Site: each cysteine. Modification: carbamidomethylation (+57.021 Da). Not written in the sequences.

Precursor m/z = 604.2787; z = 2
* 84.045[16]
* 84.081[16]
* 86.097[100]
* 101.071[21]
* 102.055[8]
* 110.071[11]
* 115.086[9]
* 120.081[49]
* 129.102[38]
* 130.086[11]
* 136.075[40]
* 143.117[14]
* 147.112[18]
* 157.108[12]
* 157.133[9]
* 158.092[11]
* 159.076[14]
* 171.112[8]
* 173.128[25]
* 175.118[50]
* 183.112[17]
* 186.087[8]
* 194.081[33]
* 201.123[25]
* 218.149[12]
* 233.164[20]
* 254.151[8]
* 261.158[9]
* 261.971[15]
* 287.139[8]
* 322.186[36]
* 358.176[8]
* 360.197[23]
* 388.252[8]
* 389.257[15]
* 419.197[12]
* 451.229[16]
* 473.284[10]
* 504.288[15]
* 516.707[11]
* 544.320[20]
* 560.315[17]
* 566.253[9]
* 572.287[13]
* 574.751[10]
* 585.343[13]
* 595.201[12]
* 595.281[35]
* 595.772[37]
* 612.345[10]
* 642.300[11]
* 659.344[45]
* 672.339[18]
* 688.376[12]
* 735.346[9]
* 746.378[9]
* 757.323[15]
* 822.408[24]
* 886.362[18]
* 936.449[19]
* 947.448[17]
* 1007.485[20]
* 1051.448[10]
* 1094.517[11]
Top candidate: RPWSDDEFR
Certainty: 99%
Mods: none; Molecular formula: C53H74N16O17; Error: +0.9 ppm; Explained intensity: 25%; Precursor neutral mass: 1206.543 Da; Residues whose order the peaks leave open: P2-D5
Peak assignments:
ion	m/z
y1 +R	175.118
y2 +F	322.186
y3 +E	451.229
y4 +D	566.253
y8	1051.448
b5	642.300
b6 +D	757.323
b7 +E	886.362
y1-H2O	157.108
y1-NH3	158.092
precursor-NH3^2	595.772
immonium E-H2O	84.045
immonium E	102.055
immonium F	120.081

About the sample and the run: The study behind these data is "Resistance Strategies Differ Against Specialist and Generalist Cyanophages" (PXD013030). The study examines how naturally resistant marine Synechococcus cyanobacteria resist infection by specialist and generalist cyanophages, and whether resistance acts outside the cell (blocking entry) or inside it (arrest during infection). Proteomics was run on cyanobacterial cultures infected with cyanophages, plus an uninfected culture. Experimental condition: organism: Synechococcus; treatment: cyanophage infection. Digestion enzyme: trypsin. MS2 spectra: HCD, acquired on Q Exactive.